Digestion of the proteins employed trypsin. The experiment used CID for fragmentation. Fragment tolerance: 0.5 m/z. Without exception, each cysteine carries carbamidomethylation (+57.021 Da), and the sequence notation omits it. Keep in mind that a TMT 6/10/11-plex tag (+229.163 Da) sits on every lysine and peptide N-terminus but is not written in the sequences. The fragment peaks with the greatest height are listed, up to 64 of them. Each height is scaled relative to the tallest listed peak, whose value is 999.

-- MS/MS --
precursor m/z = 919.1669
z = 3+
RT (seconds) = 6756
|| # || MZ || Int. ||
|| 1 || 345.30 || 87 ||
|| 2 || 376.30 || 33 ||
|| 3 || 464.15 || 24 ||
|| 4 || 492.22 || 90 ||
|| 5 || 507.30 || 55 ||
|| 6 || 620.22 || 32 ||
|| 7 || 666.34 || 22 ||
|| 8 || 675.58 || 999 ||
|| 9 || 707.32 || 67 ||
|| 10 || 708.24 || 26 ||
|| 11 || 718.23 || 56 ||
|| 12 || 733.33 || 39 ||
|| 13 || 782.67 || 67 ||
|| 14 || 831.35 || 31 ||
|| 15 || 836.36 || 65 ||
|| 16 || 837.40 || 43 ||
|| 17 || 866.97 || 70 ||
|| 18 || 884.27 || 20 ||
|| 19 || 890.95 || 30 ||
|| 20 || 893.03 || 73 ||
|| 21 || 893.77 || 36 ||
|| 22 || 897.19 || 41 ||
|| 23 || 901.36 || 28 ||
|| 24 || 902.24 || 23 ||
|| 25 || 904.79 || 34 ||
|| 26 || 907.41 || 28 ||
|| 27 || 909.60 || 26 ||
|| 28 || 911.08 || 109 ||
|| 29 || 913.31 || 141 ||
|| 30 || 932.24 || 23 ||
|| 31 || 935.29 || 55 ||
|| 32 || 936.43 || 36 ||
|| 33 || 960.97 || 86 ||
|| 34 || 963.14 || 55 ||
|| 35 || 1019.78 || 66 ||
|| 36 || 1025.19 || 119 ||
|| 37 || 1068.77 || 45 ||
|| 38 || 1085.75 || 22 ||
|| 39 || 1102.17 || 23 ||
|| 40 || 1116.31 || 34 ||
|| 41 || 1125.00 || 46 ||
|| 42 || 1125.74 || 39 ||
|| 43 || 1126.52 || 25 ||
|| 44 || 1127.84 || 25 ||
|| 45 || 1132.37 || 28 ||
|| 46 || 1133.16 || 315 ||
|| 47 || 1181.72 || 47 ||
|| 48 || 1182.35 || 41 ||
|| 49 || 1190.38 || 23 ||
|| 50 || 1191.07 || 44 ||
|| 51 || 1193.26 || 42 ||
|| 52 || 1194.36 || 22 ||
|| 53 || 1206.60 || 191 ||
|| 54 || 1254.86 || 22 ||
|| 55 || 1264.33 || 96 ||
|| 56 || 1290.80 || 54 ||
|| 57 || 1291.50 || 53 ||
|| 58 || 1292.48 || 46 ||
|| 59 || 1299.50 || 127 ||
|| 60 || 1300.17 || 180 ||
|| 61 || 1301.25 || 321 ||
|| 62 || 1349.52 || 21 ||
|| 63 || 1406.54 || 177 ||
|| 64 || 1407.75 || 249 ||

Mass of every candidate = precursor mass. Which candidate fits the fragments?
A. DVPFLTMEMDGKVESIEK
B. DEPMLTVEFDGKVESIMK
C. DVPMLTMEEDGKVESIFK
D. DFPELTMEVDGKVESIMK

Chosen: D (DFPELTMEVDGKVESIMK).

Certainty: high
Peak identities: 345.30: y4-18(2+) or b1, 376.30: y1, 464.15: a2, 492.22: b2, 507.30: y2, 620.22: y3, 675.58: y8(2+), 707.32: y4, 708.24: y4 iso1, 718.23: b4, 831.35: b5, 836.36: y5, 837.40: y5 iso1, 911.08: b12(2+), 913.31: p-18(3+), 960.97: b13(2+), 963.14: y13(2+), 1025.19: b14(2+), 1125.00: b16(2+), 1206.60: y17(2+), 1291.50: b9, 1292.48: b9 iso1, 1406.54: b10